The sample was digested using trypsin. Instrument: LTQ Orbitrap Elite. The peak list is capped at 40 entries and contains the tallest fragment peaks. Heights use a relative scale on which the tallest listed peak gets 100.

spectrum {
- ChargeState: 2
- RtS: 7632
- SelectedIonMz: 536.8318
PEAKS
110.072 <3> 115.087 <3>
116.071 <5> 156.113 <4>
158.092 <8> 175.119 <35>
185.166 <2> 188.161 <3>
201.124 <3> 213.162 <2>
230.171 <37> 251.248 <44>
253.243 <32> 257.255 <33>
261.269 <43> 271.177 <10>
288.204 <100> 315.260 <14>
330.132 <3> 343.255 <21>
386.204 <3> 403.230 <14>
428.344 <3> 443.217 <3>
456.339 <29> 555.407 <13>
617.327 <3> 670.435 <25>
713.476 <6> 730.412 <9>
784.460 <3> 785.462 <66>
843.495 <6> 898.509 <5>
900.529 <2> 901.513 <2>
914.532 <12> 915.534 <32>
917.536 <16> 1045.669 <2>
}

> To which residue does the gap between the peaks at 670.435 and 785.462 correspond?
Peak-to-peak difference 115.027; matches aspartate (D), residue mass 115.027.

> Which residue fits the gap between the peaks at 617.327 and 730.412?
The residue mass of leucine or isoleucine (L/I) is 113.084, which matches the gap of 113.085.

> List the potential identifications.
#1 [TMT6plex]-LLVDDLR, probability 0.98

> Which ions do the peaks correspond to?
158.092: y1-NH3+ | 175.119: y1+ | 185.166: internal LV-CO | 213.162: internal LV | 230.171: cleaved tag | 271.177: y2-NH3+ | 288.204: y2+ | 315.260: a1+ | 330.132: internal VDD | 343.255: b1+ | 386.204: y3-NH3+ | 403.230: y3+ | 428.344: a2+ | 443.217: internal LVDD | 456.339: b2+ | 555.407: b3+ | 617.327: y5+ | 670.435: b4+ | 730.412: y6+ | 785.462: b5+

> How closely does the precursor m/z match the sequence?
m/z (calc) = 536.8318; error = 0.0 ppm.

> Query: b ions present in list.
b1, b2, b3, b4 and b5.

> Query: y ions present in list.
y1, y2, y3, y5 and y6.